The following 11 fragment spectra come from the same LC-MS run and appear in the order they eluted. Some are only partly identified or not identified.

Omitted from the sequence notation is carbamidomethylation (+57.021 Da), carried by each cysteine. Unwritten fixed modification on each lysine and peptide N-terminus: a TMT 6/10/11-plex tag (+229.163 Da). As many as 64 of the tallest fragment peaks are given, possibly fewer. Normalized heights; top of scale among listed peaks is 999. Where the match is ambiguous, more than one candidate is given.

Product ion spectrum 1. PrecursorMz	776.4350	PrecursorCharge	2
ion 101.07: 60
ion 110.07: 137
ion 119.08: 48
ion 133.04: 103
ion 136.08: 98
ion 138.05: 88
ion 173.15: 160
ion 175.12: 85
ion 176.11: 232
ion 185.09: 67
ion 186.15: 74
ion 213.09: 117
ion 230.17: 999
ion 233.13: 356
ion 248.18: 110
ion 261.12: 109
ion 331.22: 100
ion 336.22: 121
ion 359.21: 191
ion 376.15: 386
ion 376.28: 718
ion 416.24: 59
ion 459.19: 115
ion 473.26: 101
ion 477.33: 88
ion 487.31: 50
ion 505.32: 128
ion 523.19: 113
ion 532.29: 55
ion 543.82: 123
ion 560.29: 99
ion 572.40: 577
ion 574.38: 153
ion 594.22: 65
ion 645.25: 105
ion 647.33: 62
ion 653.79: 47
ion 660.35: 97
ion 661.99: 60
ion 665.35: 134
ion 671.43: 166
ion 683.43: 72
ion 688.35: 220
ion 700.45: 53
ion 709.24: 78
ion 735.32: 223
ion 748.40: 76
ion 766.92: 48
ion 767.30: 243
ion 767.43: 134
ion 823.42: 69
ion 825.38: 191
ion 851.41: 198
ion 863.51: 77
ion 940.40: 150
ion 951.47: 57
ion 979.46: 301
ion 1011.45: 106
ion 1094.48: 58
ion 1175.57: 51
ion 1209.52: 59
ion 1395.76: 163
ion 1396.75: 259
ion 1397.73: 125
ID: ENSQYQPVK at M+1 (secure)
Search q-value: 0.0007
Identified fragments:
- 376.28: y1
- 572.40: y3
- 700.45: y4
- 863.51: y5
- 359.21: b1
- 473.26: b2
- 560.29: b3
- 688.35: b4
- 851.41: b5
- 979.46: b6
- 683.43: y4-NH3
- 331.22: a1
- 532.29: a3
- 660.35: a4
- 823.42: a5
- 951.47: a6
- 766.92: precursor-H2O++
- 101.07: immonium Q
- 136.08: immonium Y
- 230.17: whole tag
- 767.43: precursor-H2O++ M+1

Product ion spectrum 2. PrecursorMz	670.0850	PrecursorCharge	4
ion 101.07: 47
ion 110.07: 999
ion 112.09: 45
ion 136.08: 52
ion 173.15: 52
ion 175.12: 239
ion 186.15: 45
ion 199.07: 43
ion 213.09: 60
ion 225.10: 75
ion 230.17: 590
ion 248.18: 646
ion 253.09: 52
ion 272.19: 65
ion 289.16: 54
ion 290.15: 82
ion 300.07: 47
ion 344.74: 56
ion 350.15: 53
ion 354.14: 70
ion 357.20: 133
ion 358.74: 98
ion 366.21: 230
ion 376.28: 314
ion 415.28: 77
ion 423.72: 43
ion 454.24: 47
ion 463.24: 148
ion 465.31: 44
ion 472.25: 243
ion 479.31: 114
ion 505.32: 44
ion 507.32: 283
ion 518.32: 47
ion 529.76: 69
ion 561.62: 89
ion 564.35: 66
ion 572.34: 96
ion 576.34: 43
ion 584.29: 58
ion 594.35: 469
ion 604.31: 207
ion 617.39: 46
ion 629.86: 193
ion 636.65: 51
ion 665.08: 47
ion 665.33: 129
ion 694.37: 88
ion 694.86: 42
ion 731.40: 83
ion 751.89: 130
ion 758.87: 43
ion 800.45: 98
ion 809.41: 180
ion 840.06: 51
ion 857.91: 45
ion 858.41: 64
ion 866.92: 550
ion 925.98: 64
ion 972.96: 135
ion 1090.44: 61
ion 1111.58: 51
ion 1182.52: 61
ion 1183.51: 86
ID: KELQGEDEDDDPDHSMK at M+2 (secure)
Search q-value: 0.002; From protein: Chromogranin-A (CHGA, A0A8I3PJT2); Species: Canis lupus
Identified fragments:
- 376.28: y1
- 507.32: y2
- 594.35: y3
- 366.21: y4++
- 423.72: y5++
- 472.25: y6++
- 529.76: y7++
- 358.74: b2++
- 415.28: b3++
- 479.31: b4++
- 572.34: b6++
- 629.86: b7++
- 694.37: b8++
- 751.89: b9++
- 809.41: b10++
- 866.92: b11++
- 972.96: b13++
- 576.34: y3-H2O
- 289.16: y3-NH3++
- 357.20: y4-H2O++
- 463.24: y6-H2O++
- 857.91: b11-H2O++
- 858.41: b11-NH3++
- 665.08: precursor-H2O++++
- 665.33: precursor-NH3++++
- 213.09: internal DP
- 225.10: internal HS
- 253.09: internal DH
- 350.15: internal PDH
- 101.07: immonium Q
- 110.07: immonium H
- 230.17: whole tag

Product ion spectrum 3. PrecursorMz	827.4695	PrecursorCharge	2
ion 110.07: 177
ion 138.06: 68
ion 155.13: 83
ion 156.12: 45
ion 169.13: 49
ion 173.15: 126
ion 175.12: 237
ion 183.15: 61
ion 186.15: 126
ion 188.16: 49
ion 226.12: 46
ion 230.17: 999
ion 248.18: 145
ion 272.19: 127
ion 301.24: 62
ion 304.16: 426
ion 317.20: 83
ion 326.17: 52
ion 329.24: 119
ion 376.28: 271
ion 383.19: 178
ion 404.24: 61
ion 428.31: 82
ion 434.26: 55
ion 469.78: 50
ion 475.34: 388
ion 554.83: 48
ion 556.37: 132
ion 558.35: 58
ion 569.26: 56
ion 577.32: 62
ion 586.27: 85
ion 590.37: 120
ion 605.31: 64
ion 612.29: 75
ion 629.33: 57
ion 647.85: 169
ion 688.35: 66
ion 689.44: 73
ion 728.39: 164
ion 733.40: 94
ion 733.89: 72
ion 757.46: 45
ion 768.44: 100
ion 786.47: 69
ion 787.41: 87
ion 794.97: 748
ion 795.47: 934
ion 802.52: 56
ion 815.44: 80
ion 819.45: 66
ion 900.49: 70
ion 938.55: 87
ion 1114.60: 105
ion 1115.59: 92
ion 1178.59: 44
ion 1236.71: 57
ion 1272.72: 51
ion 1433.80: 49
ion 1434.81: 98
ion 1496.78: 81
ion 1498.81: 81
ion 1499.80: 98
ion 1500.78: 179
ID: SSSNM[+15.9949]VIVDVK at M+1 (probable)
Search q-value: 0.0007
Identified fragments:
- 376.28: y1
- 475.34: y2
- 590.37: y3
- 689.44: y4
- 802.52: y5
- 317.20: b1
- 404.24: b2
- 605.31: b4
- 1178.59: b9
- 688.35: b5-CH4SO
- 787.41: b6-CH4SO
- 577.32: a4
- 794.97: precursor-CH4SO++
- 230.17: whole tag
- 795.47: precursor-CH4SO++ M+1

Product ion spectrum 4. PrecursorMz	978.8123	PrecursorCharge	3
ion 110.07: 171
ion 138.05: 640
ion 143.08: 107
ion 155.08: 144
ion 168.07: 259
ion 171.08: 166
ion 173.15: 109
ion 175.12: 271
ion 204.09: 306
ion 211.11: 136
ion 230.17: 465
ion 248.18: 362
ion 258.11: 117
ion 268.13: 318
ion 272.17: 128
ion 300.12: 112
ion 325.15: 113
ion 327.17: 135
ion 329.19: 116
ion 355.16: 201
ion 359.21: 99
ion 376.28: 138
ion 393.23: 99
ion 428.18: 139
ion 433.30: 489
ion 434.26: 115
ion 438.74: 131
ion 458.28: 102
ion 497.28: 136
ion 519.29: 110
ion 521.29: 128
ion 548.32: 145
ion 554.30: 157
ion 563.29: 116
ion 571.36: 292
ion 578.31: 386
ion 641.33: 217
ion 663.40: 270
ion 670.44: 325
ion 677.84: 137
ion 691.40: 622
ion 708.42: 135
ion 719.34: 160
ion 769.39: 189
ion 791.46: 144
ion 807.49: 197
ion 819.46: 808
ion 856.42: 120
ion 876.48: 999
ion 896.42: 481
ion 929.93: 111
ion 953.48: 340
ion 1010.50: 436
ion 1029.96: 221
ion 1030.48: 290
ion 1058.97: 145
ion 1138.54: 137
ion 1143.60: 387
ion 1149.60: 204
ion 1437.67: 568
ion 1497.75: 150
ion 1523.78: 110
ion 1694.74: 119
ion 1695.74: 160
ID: GFSGLQGPP[+15.9949]GPP[+15.9949]GSP[+15.9949]GEQGPSGASGPAGPR (favoured)
Identified fragments:
- 175.12: y1
- 272.17: y2
- 329.19: y3
- 497.28: y5
- 554.30: y6
- 641.33: y7
- 769.39: y9
- 856.42: y10
- 953.48: y11
- 1010.50: y12
- 1437.67: y16
- 719.34: y16++
- 896.42: y20++
- 1029.96: y23++
- 434.26: b2
- 521.29: b3
- 578.31: b4
- 691.40: b5
- 819.46: b6
- 876.48: b7
- 1143.60: b10
- 1497.75: b14
- 663.40: a5
- 791.46: a6
- 143.08: internal P[+15.9949]G-CO
- 155.08: internal GP
- 171.08: internal P[+15.9949]G
- 211.11: internal PP[+15.9949]
- 258.11: internal EQ
- 268.13: internal GPP[+15.9949]
- 300.12: internal P[+15.9949]GE
- 325.15: internal GPP[+15.9949]G
- 355.16: internal PP[+15.9949]GS
- 428.18: internal P[+15.9949]GEQ
- 230.17: whole tag

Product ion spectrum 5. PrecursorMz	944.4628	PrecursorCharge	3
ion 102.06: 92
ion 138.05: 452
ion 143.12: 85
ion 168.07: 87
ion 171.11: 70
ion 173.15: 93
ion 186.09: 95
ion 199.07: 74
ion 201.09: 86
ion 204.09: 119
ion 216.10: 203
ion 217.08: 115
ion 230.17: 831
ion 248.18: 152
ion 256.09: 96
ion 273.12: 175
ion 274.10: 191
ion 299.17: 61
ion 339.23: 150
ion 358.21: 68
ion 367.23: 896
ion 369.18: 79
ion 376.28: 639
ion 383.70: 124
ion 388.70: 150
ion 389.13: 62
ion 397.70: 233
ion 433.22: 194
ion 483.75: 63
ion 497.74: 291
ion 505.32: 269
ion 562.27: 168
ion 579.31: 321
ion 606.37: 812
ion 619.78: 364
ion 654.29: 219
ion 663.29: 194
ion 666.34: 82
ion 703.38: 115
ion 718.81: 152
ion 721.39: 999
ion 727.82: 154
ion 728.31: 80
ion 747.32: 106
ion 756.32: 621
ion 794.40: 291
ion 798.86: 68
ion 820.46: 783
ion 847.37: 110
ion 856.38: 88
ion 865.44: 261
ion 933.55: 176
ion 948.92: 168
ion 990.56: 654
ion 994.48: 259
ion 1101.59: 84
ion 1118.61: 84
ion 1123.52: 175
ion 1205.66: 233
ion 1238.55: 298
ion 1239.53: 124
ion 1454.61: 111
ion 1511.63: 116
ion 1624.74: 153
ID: HPDSQAEEDSEGLSQGLVDTEK at M+2 (secure)
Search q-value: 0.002
Identified fragments:
- 376.28: y1
- 505.32: y2
- 606.37: y3
- 721.39: y4
- 820.46: y5
- 933.55: y6
- 990.56: y7
- 1205.66: y9
- 367.23: b1
- 579.31: b3
- 666.34: b4
- 794.40: b5
- 397.70: b5++
- 865.44: b6
- 433.22: b6++
- 994.48: b7
- 497.74: b7++
- 1123.52: b8
- 562.27: b8++
- 1238.55: b9
- 619.78: b9++
- 663.29: b10++
- 1454.61: b11
- 727.82: b11++
- 1511.63: b12
- 756.32: b12++
- 1624.74: b13
- 856.38: b14++
- 948.92: b16++
- 703.38: y4-H2O
- 1101.59: y8-NH3
- 388.70: b5-H2O++
- 654.29: b10-H2O++
- 718.81: b11-H2O++
- 747.32: b12-H2O++
- 847.37: b14-H2O++
- 339.23: a1
- 143.12: internal GL-CO
- 171.11: internal GL
- 186.09: internal QG
- 199.07: internal SE-H2O
- 201.09: internal AE
- 216.10: internal SQ
- 217.08: internal SE
- 256.09: internal SEG-H2O
- 273.12: internal SQG
- 274.10: internal SEG
- 299.17: internal QGL
- 389.13: internal DSEG
- 102.06: immonium E
- 230.17: whole tag

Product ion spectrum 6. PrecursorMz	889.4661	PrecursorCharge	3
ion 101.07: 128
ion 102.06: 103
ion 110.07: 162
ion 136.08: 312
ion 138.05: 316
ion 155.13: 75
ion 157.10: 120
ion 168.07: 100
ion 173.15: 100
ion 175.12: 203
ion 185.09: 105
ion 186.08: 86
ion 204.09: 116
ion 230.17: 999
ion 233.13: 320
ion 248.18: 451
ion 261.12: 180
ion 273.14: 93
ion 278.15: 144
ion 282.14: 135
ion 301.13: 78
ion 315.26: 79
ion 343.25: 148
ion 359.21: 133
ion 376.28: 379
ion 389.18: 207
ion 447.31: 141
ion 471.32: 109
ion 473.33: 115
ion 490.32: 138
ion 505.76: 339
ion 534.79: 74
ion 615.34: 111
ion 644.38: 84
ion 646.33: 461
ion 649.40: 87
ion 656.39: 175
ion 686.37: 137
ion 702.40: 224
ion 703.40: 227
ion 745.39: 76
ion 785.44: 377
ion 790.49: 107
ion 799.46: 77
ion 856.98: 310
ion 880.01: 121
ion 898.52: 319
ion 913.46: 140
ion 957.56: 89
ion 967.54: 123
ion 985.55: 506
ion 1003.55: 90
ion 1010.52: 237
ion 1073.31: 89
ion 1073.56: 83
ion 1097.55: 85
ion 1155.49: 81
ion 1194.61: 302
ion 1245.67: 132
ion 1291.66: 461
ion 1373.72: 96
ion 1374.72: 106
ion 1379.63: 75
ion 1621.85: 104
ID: LQGQELSPYQPPSPPAQTGFHR at M+2 (secure)
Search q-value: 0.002
Identified fragments:
- 175.12: y1
- 1010.52: y9
- 505.76: y9++
- 1097.55: y10
- 1194.61: y11
- 1291.66: y12
- 646.33: y12++
- 343.25: b1
- 471.32: b2
- 656.39: b4
- 785.44: b5
- 898.52: b6
- 985.55: b7
- 1245.67: b9
- 1373.72: b10
- 967.54: b7-H2O
- 315.26: a1
- 957.56: a7
- 157.10: internal SP-CO
- 185.09: internal SP
- 233.13: internal PY-CO
- 261.12: internal PY
- 282.14: internal PPS
- 389.18: internal PYQ
- 101.07: immonium Q
- 102.06: immonium E
- 110.07: immonium H
- 136.08: immonium Y
- 230.17: whole tag
- 1374.72: b10 M+1

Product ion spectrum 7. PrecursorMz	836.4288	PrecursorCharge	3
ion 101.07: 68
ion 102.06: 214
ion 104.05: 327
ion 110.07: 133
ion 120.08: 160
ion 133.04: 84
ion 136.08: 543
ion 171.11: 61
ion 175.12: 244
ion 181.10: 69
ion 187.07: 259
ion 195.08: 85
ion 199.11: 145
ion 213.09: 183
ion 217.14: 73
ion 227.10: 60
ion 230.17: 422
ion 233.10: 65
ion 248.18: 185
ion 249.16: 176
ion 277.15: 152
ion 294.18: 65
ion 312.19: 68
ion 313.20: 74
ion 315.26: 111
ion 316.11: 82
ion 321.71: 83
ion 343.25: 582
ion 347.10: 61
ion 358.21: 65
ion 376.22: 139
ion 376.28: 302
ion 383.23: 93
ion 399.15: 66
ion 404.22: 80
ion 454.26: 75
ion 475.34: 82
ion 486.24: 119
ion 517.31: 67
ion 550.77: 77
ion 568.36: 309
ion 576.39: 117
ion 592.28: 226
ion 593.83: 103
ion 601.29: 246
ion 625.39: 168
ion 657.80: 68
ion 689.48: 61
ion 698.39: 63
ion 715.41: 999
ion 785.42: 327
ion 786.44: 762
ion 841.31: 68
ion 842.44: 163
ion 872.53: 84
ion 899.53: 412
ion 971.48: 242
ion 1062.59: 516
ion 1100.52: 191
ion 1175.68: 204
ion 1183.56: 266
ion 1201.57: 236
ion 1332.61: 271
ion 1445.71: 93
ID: LPQGCGEQ[+0.9840]TMIYLAPTLAASR (secure)
Mass error: -4.7 ppm; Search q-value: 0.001
Identified fragments:
- 175.12: y1
- 404.22: y4
- 517.31: y5
- 715.41: y7
- 358.21: y7++
- 786.44: y8
- 899.53: y9
- 1062.59: y10
- 1175.68: y11
- 343.25: b1
- 568.36: b3
- 625.39: b4
- 785.42: b5
- 842.44: b6
- 971.48: b7
- 1100.52: b8
- 1201.57: b9
- 1332.61: b10
- 1445.71: b11
- 1183.56: b9-H2O
- 315.26: a1
- 171.11: internal PT-CO
- 181.10: internal PT-H2O
- 187.07: internal GE
- 199.11: internal PT
- 233.10: internal TM
- 249.16: internal IY-CO
- 277.15: internal IY
- 294.18: internal PTL-H2O
- 312.19: internal PTL
- 316.11: internal GEQ[+0.9840]
- 347.10: internal CGE
- 383.23: internal LAPT
- 454.26: internal PTLAA
- 101.07: immonium Q
- 102.06: immonium E
- 104.05: immonium M
- 133.04: immonium C(cam)
- 136.08: immonium Y
- 230.17: whole tag

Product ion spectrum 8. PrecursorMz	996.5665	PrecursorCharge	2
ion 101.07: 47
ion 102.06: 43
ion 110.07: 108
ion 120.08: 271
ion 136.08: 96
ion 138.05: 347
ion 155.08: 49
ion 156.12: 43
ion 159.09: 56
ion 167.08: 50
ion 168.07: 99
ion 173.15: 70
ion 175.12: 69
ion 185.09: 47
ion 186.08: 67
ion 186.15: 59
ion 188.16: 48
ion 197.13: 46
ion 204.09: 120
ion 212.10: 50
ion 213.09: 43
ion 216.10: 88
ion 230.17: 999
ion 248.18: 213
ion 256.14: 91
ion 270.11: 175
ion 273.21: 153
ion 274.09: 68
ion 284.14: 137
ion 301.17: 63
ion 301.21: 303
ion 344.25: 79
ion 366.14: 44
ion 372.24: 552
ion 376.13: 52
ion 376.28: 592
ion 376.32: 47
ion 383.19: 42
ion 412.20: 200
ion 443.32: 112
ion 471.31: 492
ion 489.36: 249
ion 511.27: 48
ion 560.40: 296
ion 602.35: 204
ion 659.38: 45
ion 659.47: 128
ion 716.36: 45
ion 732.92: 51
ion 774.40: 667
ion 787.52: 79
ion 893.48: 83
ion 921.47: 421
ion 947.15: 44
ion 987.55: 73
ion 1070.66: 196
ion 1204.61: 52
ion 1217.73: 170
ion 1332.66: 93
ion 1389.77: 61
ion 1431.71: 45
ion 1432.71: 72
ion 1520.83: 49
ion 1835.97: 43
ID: AAVMGDFPWQVAIK at M+1 (secure)
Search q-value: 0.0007; From protein: Complement factor I (CFI, A0A8I3Q318); Species: Canis lupus
Identified fragments:
- 376.28: y1
- 489.36: y2
- 560.40: y3
- 659.47: y4
- 787.52: y5
- 1070.66: y7
- 1217.73: y8
- 1389.77: y10
- 1520.83: y11
- 301.21: b1
- 372.24: b2
- 471.31: b3
- 602.35: b4
- 659.38: b5
- 774.40: b6
- 921.47: b7
- 1204.61: b9
- 1332.66: b10
- 273.21: a1
- 344.25: a2
- 443.32: a3
- 893.48: a7
- 987.55: precursor-NH3++
- 256.14: internal PW-CO
- 284.14: internal PW
- 412.20: internal PWQ
- 511.27: internal PWQV
- 101.07: immonium Q
- 120.08: immonium F
- 159.09: immonium W
- 230.17: whole tag

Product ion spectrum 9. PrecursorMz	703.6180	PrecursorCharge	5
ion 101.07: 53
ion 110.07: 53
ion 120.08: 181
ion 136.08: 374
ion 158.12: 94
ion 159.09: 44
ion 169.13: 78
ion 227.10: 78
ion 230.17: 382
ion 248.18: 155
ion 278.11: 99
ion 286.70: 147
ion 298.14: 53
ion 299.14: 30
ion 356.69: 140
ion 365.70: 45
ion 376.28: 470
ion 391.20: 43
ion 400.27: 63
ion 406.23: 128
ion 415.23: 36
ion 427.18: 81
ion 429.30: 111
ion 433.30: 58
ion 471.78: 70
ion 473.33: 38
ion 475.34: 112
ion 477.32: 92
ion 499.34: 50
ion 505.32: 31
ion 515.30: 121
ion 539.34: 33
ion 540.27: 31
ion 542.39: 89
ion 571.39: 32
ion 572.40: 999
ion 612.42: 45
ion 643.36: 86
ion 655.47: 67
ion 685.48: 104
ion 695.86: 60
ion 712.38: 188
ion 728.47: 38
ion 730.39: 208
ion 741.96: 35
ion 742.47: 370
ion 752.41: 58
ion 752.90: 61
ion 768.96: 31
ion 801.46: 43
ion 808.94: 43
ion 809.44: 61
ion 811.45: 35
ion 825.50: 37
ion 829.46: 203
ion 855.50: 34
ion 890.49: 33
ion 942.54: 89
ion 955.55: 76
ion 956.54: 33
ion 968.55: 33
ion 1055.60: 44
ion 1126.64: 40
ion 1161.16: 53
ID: AVDQSVLLAKPEAELSAASVYNLLPVK at M+1 (secure)
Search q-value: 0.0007; From protein: Alpha-2-macroglobulin (A2M, A0A8C0PDB0); Species: Canis lupus
Identified fragments:
- 376.28: y1
- 475.34: y2
- 572.40: y3
- 286.70: y3++
- 685.48: y4
- 400.27: b2
- 515.30: b3
- 643.36: b4
- 730.39: b5
- 829.46: b6
- 942.54: b7
- 742.47: b10++
- 955.55: b14++
- 1126.64: b18++
- 712.38: b5-H2O
- 811.45: b6-H2O
- 1161.16: b19-H2O++
- 801.46: a6
- 227.10: internal PE
- 278.11: internal YN
- 298.14: internal PEA
- 391.20: internal YNL
- 427.18: internal PEAE
- 429.30: internal AK
- 540.27: internal PEAEL
- 542.39: internal LAK
- 655.47: internal LLAK
- 101.07: immonium Q
- 136.08: immonium Y
- 230.17: whole tag

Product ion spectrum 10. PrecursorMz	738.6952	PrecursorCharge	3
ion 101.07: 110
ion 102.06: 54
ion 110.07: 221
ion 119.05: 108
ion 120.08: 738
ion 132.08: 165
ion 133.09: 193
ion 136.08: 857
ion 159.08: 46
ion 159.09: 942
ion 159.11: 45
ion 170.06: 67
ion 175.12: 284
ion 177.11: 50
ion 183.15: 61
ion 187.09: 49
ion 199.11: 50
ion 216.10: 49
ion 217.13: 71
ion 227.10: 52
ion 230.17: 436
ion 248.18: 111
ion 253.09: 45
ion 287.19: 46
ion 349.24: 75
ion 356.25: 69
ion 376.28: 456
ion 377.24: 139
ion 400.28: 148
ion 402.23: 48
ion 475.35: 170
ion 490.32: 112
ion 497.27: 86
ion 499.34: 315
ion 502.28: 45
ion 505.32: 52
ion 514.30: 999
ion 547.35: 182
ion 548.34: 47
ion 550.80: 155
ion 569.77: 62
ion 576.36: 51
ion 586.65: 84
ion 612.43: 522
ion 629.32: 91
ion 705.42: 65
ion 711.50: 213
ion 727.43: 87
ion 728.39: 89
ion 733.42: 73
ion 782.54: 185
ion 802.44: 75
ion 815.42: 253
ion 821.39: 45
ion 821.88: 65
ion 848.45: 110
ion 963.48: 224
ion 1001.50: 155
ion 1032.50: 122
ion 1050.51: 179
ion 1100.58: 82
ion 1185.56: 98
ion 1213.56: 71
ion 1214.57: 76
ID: FLGWDDSYWSVDPLER (secure)
Mass error: +0.2 ppm; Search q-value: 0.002; From protein: Gelsolin (GSN, A0A8I3P0N3); Species: Canis lupus
Identified fragments:
- 175.12: y1
- 514.30: y4
- 629.32: y5
- 728.39: y6
- 815.42: y7
- 1001.50: y8
- 377.24: b1
- 490.32: b2
- 547.35: b3
- 733.42: b4
- 848.45: b5
- 963.48: b6
- 1050.51: b7
- 1213.56: b8
- 497.27: y4-NH3
- 1032.50: b7-H2O
- 349.24: a1
- 102.06: immonium E
- 120.08: immonium F
- 136.08: immonium Y
- 159.09: immonium W
- 230.17: whole tag
- 1214.57: b8 M+1

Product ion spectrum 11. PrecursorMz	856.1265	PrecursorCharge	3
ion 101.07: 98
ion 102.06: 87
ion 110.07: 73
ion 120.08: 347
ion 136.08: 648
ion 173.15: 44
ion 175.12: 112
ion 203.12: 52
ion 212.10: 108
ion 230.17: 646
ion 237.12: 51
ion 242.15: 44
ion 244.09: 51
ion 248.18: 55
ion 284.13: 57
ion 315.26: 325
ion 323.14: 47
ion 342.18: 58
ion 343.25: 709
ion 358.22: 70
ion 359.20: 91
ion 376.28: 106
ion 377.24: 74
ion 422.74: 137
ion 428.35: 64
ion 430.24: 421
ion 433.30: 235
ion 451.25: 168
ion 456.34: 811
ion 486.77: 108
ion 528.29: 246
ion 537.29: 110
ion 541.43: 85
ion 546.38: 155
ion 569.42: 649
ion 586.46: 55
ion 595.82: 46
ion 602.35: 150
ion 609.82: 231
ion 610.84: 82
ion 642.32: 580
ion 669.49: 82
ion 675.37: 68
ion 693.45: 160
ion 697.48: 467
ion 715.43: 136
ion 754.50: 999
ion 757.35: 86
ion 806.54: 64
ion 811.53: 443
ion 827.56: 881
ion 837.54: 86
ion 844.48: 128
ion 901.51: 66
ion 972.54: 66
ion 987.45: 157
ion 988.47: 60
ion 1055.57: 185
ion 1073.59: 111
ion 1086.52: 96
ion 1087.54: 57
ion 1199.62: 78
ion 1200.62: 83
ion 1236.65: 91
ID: FPGALEGATYILVM[+15.9949]VDPDAPSR at M+2 (probable)
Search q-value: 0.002
Identified fragments:
- 175.12: y1
- 359.20: y3
- 430.24: y4
- 642.32: y6
- 757.35: y7
- 377.24: b1
- 602.35: b4
- 715.43: b5
- 844.48: b6
- 901.51: b7
- 972.54: b8
- 1073.59: b9
- 1236.65: b10
- 342.18: y3-NH3
- 1055.57: b9-H2O
- 242.15: internal GAL
- 284.13: internal PDA
- 102.06: immonium E
- 120.08: immonium F
- 136.08: immonium Y
- 230.17: whole tag

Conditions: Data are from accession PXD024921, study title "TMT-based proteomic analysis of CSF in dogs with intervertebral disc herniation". The sample was taken from Canis lupus familiaris. CSF proteins (35 µg) reduced, alkylated, acetone-precipitated, trypsin-digested, TMT 10-plex labelled with pooled internal standard (131); nano-LC on 50 cm PepMap C18, 120 min gradient, Q Exactive Plus positive DDA Top8. Recorded for this sample: material: cerebrospinal fluid; multiplexed groups: intervertebral disc herniation and healthy control, with pooled internal standard. The digesting enzyme was trypsin. The instrument in this experiment was Q Exactive Plus.